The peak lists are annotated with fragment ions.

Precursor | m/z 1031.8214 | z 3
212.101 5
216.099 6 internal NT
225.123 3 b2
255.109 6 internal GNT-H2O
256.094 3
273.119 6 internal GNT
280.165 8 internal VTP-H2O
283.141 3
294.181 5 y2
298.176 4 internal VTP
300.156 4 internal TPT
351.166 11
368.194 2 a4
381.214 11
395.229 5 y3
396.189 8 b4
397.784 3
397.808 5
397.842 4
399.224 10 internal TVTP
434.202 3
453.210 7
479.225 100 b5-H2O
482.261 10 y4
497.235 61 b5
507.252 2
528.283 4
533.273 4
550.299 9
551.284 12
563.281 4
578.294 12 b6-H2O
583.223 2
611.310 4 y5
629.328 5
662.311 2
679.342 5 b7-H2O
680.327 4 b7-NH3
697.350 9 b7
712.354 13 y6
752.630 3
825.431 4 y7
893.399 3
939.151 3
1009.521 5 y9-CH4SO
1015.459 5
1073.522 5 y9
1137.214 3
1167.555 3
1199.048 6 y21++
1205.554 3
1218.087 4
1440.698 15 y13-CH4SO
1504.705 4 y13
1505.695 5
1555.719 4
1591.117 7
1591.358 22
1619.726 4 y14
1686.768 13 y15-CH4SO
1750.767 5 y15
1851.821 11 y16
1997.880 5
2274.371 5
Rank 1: [Gln->pyro-Glu]-QIGNTVTPTVTFTMDGDKMTM[Oxidation]LTESTFK (prob. 0.90) / [Gln->pyro-Glu]-QIGNTVTPTVTFTMDGDKM[Oxidation]TMLTESTFK (prob. 0.05)
Localization is not certain.
Modified residues: cyclisation to pyroglutamate on the N-terminus and oxidation on M21
Molecular formula: C133H213N31O47S3
Explained intensity: 67%
Bonds covered: 15 of 27
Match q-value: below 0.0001
Protein match: 14 kDa fatty acid-binding protein (P29498)
Location: 31-58
Species: Schistosoma mansoni
Precursor neutral mass: 3092.442 Da

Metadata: The sample was taken from Schistosoma mansoni. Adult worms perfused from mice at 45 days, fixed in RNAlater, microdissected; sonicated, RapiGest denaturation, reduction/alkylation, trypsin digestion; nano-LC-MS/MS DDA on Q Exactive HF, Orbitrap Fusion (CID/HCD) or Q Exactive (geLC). Sample conditions: material: esophageal fragment; time: adult, 45 days after mouse infection. Digestion protease: trypsin.